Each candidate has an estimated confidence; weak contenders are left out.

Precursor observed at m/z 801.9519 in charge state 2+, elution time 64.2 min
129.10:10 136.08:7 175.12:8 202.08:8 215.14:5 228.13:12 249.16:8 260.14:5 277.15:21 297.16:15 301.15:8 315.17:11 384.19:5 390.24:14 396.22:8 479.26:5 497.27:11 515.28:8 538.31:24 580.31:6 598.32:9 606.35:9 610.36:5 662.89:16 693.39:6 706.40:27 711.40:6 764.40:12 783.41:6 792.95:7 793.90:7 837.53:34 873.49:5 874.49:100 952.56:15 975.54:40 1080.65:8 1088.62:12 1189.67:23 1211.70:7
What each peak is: y5 = 538.31 | y7 +PA = 706.40 | y9 +PA = 874.49 | y10 +T = 975.54 | y11 +L = 1088.62 | y12 +T = 1189.67 | b2 +IN = 228.13 | b3 +S = 315.17 | b5 +VT = 515.28 | y10-H2O 2+ = 479.26 | b3-H2O = 297.16 | b4-H2O = 396.22 | b5-H2O = 497.27 | b6-H2O = 610.36 | b7-H2O = 711.40 | precursor-H2O 2+ = 792.95 | NS internal = 202.08 | TL internal = 215.14 | NSV internal = 301.15 | PAQS internal = 384.19
ID: INSVTLTPAPAPAQSK[Label:13C(6)15N(2)]
Probability correct: 99%
Modified residues: a heavy SILAC label on K16 | Formula: C64[13C]6H119N17[15N]2O23 | Monoisotopic mass: 1601.8868 Da | Share of listed intensity explained: 62% | Bond coverage: 8 of 15 | Observed mass: 1601.889 Da | Order taken from the database: I1-N2, P8-A9, P10-A11, P12-K16

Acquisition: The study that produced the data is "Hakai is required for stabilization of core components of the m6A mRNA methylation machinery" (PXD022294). The sample originates from Drosophila melanogaster. The sample: strain: S2R+; material: cells; silac mix: Hakai knockdown (heavy) vs lacZ control knockdown (light), forward. The protease here was trypsin. Tandem mass spectra were obtained on Q Exactive Plus by means of HCD fragmentation.